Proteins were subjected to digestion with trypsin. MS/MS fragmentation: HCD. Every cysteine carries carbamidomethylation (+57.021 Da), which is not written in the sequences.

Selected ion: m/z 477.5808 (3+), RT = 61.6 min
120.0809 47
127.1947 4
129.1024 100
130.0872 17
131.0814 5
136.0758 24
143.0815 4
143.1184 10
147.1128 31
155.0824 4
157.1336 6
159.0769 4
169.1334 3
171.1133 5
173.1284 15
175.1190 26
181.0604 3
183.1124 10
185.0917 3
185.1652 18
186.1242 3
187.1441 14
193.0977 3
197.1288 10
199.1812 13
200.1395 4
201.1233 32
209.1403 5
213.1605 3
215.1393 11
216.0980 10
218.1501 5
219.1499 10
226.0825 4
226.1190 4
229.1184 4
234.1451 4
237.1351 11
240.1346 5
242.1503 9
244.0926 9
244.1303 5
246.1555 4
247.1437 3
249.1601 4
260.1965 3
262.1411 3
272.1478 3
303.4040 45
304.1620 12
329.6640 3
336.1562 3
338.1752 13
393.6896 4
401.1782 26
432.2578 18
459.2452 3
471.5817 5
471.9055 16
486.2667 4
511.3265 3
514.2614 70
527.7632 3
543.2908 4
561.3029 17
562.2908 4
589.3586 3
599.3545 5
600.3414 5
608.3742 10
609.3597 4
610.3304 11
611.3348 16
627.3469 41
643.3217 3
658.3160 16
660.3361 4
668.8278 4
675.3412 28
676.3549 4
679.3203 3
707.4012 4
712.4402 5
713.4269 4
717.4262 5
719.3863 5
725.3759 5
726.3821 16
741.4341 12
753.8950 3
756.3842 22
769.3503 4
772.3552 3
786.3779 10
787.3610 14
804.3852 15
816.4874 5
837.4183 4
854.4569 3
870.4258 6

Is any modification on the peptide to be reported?
No modifications to list.

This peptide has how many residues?
Residues: 11.

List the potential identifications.
RDELLENEKER [confident, 99%]

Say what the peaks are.
y1 (175.1190); y2 (304.1620); y3 (432.2578); y4 (561.3029); y5 (675.3412); y5^2+ (338.1752); y6 (804.3852); b3 (401.1782); b4 (514.2614); b5 (627.3469); b6 (756.3842); b7 (870.4258); y4-H2O (543.2908); y4-H2O^2+ (272.1478); y5-NH3 (658.3160); y5-NH3^2+ (329.6640); y6-H2O (786.3779); y6-NH3 (787.3610); y6-H2O^2+ (393.6896); a4 (486.2667); a5 (599.3545); precursor-H2O^3+ (471.5817); precursor-NH3^3+ (471.9055)

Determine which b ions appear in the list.
b3, b4, b5, b6 and b7.

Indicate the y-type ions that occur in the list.
y1, y2, y3, y4, y5 and y6.